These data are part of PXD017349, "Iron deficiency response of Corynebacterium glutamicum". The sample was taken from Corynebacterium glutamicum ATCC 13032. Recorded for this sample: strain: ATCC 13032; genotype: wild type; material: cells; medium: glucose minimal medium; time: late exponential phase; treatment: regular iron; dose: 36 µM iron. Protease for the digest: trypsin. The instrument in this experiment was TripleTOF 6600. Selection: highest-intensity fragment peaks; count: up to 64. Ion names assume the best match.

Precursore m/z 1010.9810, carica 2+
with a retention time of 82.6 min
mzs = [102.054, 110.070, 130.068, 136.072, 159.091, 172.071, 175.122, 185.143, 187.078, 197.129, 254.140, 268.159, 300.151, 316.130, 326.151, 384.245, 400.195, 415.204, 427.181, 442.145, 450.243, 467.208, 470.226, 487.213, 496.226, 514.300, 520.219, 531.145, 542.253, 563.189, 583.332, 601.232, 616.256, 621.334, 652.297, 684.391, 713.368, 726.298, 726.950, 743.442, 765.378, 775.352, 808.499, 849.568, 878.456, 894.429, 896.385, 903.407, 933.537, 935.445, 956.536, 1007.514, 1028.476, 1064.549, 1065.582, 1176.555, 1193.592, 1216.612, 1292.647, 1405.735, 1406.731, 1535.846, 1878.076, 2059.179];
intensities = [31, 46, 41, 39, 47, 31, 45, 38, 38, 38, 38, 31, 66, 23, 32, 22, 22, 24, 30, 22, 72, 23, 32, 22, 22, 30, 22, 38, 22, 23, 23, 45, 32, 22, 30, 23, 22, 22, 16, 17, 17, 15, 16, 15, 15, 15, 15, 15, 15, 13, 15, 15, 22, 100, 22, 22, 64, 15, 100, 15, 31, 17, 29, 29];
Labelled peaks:
175.122  y1 +R
450.243  y3 +FQ
652.297  y5 +SD
765.378  y6 +I
894.429  y7 +E
1007.514  y8 +L
1064.549  y9 +G
1193.592  y10 +E
1292.647  y11 +V
1405.735  y12 +I
172.071  b2 +NG
1176.555  y10-NH3
102.054  immonium E
159.091  immonium W
ID: NGEWEIVEGLEISDFQR (confidence 99%)
Mods: none | Elemental formula: C89H133N23O31 | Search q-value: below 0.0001 | Order not fixed by the main ion series: N1-G2, E3-E5, S13-D14, F15-Q16